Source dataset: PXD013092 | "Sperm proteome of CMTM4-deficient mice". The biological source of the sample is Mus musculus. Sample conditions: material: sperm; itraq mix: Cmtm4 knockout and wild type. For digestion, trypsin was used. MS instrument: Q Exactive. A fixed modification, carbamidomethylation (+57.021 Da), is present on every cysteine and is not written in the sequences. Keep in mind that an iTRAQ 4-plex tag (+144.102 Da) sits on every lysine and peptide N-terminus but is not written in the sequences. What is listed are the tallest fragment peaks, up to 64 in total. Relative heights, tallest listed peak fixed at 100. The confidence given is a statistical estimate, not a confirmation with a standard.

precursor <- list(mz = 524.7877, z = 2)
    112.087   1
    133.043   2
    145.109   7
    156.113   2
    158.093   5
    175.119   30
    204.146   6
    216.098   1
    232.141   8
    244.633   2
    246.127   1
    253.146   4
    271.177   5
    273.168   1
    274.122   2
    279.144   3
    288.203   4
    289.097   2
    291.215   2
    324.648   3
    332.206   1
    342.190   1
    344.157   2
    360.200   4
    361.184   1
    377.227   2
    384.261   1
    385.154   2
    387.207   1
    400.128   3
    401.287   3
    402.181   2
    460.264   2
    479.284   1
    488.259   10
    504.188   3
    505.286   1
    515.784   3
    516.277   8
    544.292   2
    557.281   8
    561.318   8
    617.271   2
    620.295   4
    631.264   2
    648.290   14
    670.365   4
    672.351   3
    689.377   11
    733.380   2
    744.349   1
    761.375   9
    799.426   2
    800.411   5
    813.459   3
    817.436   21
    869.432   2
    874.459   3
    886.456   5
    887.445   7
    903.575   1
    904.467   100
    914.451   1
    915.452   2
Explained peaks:
m/z 112.087: immonium R-17
m/z 133.043: immonium C(cam)
m/z 145.109: whole tag
m/z 158.093: y1-17
m/z 175.119: y1
m/z 204.146: a1
m/z 232.141: b1
m/z 246.127: internal-CL-28
m/z 271.177: y2-17
m/z 274.122: internal-CL
m/z 288.203: y2
m/z 289.097: internal-QC
m/z 332.206: a2
m/z 342.190: b2-18
m/z 360.200: b2
m/z 384.261: y3-17
m/z 387.207: internal-CLL
m/z 401.287: y3
m/z 402.181: internal-QCL
m/z 460.264: a3
m/z 488.259: b3
m/z 515.784: p-18(2+)
m/z 516.277: p-17(2+)
m/z 544.292: y4-17
m/z 561.318: y4
m/z 620.295: a4
m/z 631.264: b4-17
m/z 648.290: b4
m/z 672.351: y5-17
m/z 689.377: y5
m/z 733.380: a5
m/z 744.349: b5-17
m/z 761.375: b5
m/z 800.411: y6-17
m/z 817.436: y6
m/z 874.459: b6
Putative peptide: SQQCLLR
Match confidence: confident, 99%
Modifications: only the fixed ones | Molecular formula: C40[13C]3H77N14[15N]O13S | Intensity explained: 54% | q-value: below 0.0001 | Protein: Acrosin-binding protein (Acrbp, Q3V140) | Organism: Mus musculus | Observed mass: 1047.561 Da | Stretches of unproven order: none